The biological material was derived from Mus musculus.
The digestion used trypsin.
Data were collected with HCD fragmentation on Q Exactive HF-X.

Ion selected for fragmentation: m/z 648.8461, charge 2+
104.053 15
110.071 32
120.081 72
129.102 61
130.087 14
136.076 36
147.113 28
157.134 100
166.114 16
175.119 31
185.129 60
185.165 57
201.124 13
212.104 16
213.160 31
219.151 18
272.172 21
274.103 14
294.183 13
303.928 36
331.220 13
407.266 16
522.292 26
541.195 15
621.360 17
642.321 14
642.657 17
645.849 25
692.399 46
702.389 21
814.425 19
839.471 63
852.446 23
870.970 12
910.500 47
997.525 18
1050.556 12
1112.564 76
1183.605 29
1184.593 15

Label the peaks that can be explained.
y1 +K: 147.113
y2 +F: 294.183
y3 +L: 407.266
y4 +D: 522.292
y5 +V: 621.360
y6 +A: 692.399
y7 +F: 839.471
y8 +A: 910.500
y9 +S: 997.525
y10 +N[Deamidated]: 1112.564
y11 +A: 1183.605
b2 +LA: 185.129
y1-H2O: 129.102
y1-NH3: 130.087
a2: 157.134
int(AN[Deamidated]S): 274.103
immonium F: 120.081

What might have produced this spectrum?
LAN[Deamidated]SAFAVDLFK
Estimated confidence: confident

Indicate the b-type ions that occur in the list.
b2.

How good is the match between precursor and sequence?
Error in ppm: +1.2 (calculated m/z 648.8454).

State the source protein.
Serpin B5 (Serpinb5, P70124), residues 6 to 17.